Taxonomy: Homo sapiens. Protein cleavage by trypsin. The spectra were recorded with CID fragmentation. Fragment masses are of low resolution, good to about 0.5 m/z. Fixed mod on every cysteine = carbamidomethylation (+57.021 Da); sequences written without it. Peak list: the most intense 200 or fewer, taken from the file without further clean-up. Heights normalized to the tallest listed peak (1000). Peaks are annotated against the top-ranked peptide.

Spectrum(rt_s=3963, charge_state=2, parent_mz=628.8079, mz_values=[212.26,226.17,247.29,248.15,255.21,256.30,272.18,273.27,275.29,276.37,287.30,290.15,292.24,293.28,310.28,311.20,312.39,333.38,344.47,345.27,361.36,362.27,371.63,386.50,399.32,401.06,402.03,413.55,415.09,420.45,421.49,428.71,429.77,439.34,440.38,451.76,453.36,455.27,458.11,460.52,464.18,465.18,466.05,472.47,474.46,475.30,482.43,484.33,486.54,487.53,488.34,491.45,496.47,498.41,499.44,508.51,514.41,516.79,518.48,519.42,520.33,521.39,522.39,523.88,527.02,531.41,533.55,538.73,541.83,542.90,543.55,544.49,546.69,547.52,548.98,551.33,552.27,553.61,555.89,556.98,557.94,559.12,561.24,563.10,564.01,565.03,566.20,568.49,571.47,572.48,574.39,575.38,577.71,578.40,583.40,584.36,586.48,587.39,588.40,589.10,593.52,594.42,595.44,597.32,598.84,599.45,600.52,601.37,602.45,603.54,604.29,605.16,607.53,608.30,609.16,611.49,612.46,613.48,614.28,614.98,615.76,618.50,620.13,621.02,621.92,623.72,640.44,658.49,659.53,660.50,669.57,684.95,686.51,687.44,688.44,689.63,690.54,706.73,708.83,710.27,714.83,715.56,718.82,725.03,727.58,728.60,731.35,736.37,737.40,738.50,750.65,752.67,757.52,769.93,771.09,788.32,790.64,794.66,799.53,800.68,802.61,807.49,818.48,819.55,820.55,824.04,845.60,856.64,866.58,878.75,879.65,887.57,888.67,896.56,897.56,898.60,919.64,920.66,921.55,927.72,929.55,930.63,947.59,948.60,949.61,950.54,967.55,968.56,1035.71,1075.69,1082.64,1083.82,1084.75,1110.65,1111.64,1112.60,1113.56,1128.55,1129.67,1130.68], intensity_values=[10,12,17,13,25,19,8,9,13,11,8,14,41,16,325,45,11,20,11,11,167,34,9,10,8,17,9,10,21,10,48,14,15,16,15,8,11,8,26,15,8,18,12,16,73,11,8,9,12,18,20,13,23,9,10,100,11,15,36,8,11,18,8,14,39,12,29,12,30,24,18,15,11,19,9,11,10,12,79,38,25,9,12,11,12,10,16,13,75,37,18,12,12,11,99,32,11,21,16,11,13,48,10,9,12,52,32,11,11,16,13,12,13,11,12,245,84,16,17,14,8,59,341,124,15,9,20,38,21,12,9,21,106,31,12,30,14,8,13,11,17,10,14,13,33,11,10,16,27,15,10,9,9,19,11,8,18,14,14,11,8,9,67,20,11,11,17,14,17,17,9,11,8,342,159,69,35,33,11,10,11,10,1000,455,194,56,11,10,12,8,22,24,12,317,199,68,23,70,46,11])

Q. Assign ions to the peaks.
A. 310.28 (y2 +YK), 599.45 (y4 +CE), 686.51 (y5 +S), 896.56 (y7 +PL), 527.02 (y8++ +R), 361.36 (b3 +GFR), 571.47 (b5 +PL), 658.49 (b6 +S), 818.48 (b7 +C), 947.59 (b8 +E), 1110.65 (b9 +Y), 292.24 (y2-H2O), 1082.64 (a9), 620.13 (p-H2O++), 362.27 (b3 isotope), 572.48 (b5 isotope), 659.53 (b6 isotope), 687.44 (y5 isotope), 819.55 (b7 isotope), 897.56 (y7 isotope), 948.60 (b8 isotope), 1111.64 (b9 isotope)

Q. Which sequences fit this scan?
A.
  GFRPLSCEYK: 0.99

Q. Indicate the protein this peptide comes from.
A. Integrin alpha-8 (ITGA8, P53708), residues 707 to 716.